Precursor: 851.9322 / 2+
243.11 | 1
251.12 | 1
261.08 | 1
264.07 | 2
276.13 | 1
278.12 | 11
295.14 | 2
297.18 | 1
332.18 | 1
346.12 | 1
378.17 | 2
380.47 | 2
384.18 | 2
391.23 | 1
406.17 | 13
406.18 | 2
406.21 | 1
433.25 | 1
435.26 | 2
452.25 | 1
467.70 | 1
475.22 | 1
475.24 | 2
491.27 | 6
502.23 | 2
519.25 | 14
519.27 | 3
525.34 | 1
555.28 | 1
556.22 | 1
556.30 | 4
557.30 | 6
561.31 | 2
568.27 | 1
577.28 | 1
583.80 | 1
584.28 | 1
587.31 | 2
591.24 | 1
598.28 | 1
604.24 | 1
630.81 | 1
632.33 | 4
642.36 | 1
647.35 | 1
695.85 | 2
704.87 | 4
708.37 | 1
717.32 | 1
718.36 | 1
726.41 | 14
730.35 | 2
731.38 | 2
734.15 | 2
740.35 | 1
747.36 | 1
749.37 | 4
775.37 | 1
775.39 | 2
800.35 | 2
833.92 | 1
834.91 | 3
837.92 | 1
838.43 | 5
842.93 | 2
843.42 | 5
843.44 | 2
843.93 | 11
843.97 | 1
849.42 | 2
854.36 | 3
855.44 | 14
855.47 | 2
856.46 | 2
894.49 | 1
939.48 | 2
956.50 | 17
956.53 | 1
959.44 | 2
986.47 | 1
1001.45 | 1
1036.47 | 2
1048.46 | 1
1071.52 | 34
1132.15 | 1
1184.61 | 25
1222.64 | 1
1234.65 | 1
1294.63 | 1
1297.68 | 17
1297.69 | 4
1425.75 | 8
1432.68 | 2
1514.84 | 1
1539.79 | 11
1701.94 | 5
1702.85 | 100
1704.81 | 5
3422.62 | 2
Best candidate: YNQIIDTEGIFHPR (confidence 99%)
Mods: none | Precursor mass error: +1.4 ppm | Cleavages seen: 10 of 13 | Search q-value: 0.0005 | Precursor neutral mass: 1701.850 Da | Order not shown by the fragments: G9-I10, H12-R14
Peak labels:
mz,ion
1702.85,parent
1071.52,y9
1184.61,y10
956.50,y8
855.44,y7
726.41,y6
519.25,b4
406.17,b3
1539.79,y13
278.12,b2
1425.75,y12
843.42,parent-NH3++
838.43,y7-NH3
1297.69,y11
632.33,b5
556.30,y4
704.87,y12-NH3++
842.93,parent-H2O++
730.35,b6-NH3
939.48,y8-NH3
378.17,a3
502.23,b4-NH3
959.44,b8-H2O
261.08,b2-NH3
747.36,b6
583.80,y10-H2O++
1294.63,b11
243.11,internal-NQ
346.12,internal-DTE

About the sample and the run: Sample: Mus musculus. The sample: material: sperm; genotype: wild type; extract: urea lysate, trypsin digest. Protease for the digest: trypsin. Spectra were acquired on timsTOF Pro.